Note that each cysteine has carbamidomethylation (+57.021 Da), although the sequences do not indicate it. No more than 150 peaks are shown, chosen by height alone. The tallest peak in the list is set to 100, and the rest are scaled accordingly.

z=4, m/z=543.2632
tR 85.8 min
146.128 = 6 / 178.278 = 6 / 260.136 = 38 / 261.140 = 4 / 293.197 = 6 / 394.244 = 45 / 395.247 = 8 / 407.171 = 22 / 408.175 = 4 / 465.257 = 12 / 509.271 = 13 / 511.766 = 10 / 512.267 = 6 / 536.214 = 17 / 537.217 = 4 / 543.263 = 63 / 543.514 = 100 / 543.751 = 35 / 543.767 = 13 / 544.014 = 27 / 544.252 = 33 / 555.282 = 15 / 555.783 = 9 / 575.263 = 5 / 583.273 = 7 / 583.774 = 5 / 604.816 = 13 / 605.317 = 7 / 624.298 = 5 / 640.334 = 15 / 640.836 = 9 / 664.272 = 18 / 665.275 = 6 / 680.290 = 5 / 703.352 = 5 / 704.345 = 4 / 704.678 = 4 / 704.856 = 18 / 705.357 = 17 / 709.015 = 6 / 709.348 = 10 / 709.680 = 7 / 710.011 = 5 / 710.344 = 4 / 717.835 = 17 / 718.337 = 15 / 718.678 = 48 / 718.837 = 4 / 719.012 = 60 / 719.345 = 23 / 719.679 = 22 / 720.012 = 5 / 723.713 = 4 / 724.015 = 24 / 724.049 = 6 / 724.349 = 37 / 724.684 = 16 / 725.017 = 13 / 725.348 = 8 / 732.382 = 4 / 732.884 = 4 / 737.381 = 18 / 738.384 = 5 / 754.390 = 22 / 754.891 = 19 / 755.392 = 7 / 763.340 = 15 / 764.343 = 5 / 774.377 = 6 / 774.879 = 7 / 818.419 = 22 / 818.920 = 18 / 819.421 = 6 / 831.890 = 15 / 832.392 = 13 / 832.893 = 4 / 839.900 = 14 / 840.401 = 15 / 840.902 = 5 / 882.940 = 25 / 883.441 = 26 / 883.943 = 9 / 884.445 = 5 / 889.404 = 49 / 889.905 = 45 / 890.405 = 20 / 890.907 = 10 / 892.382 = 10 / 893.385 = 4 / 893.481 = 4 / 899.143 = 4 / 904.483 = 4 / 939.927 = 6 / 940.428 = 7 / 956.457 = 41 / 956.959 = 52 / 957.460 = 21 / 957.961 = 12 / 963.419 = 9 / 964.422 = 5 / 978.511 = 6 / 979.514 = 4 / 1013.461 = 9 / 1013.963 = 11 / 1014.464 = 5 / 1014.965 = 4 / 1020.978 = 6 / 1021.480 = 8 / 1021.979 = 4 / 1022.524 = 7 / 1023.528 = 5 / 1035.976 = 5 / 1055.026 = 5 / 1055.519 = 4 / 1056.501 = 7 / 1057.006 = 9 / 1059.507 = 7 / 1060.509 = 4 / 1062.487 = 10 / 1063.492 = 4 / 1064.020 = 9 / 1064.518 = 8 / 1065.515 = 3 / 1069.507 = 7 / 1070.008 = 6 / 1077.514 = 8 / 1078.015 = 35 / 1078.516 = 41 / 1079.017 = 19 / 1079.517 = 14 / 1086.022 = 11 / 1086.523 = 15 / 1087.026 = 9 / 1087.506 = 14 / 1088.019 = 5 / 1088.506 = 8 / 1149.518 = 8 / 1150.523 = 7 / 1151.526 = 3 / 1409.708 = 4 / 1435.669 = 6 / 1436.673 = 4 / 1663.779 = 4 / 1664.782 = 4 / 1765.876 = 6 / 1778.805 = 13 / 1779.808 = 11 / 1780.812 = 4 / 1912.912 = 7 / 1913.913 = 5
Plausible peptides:
- KFTDDLRESVAEVQEM[Oxidation]EK | 99%
Modifications: oxidation on M16
Formula: C91H148N24O35S
Calculated mass: 2169.0260 Da
Mass error: -1.0 ppm
Share of listed intensity explained: 63%
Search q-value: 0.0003
Organism: Mus musculus
Stretches of unproven order: none
Ions assigned:
m/z 543.514: precursor(4+)+i
m/z 543.263: precursor(4+)
m/z 956.959: c16(2+)+i
m/z 889.404: z15(2+)
m/z 889.905: z15(2+)+i
m/z 394.244: c3
m/z 956.457: c16(2+)
m/z 260.136: z2
m/z 724.349: precursor(3+)+i
m/z 544.014: precursor(4+)+3i
m/z 883.441: c15(2+)+i
m/z 882.940: c15(2+)
m/z 724.015: precursor(3+)
m/z 407.171: z3
m/z 818.419: c14(2+)
m/z 754.390: c13(2+)
m/z 957.460: c16(2+)+2i
m/z 890.405: z15(2+)+2i
m/z 754.891: c13(2+)+i
m/z 818.920: c14(2+)+i
m/z 737.381: c6
m/z 664.272: z5
m/z 536.214: z4
m/z 724.684: precursor(3+)+2i
m/z 640.334: c11(2+)
m/z 763.340: z6
m/z 831.890: z14(2+)
m/z 555.282: c9(2+)
m/z 543.767: precursor(4+)+2i
m/z 725.017: precursor(3+)+3i
m/z 509.271: c4
m/z 604.816: c10(2+)
m/z 1778.805: z15+H
m/z 832.392: z14(2+)+i
m/z 957.961: c16(2+)+3i
m/z 1779.808: z15+H+i
m/z 1013.963: z17(2+)+i
m/z 890.907: z15(2+)+3i
m/z 892.382: z7
m/z 511.766: c8(2+)
m/z 883.943: c15(2+)+2i
m/z 1013.461: z17(2+)
m/z 963.419: z8
m/z 555.783: c9(2+)+i
m/z 640.836: c11(2+)+i
m/z 395.247: c3+i
m/z 1149.518: z10
m/z 1021.480: c17(2+)+i
m/z 1150.523: z10+H
m/z 755.392: c13(2+)+2i
m/z 605.317: c10(2+)+i
m/z 774.879: z13(2+)+i
m/z 1022.524: c8
m/z 940.428: z16(2+)+i
m/z 512.267: c8(2+)+i
m/z 146.128: c1
m/z 1020.978: c17(2+)
m/z 939.927: z16(2+)
m/z 1435.669: z12+H
m/z 819.421: c14(2+)+2i
m/z 293.197: c2
m/z 774.377: z13(2+)
m/z 665.275: z5+H
m/z 575.263: z10(2+)
m/z 624.298: c5
m/z 738.384: c6+i
m/z 1014.464: z17(2+)+2i
m/z 884.445: c15(2+)+3i
m/z 964.422: z8+H
m/z 680.290: y5
m/z 1023.528: c8+i
m/z 764.343: z6+H
m/z 537.217: z4+i
m/z 1063.492: z9+H
m/z 832.893: z14(2+)+2i
m/z 1663.779: z14+H
m/z 261.140: z2+i
m/z 893.385: z7+H
m/z 893.481: c7
m/z 1021.979: c17(2+)+2i
m/z 1014.965: z17(2+)+3i
m/z 1664.782: z14+H+i
m/z 1436.673: z12+H+i
m/z 408.175: z3+i
m/z 1780.812: z15+H+2i
m/z 1151.526: z10+H+i

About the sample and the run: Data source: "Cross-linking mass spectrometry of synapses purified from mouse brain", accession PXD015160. The sample was obtained from Mus musculus. The sample: material: hippocampal synaptosomes; treatment: DSSO cross-linking. The protease used was trypsin. The instrument was LTQ Orbitrap, and the fragmentation method was ETD.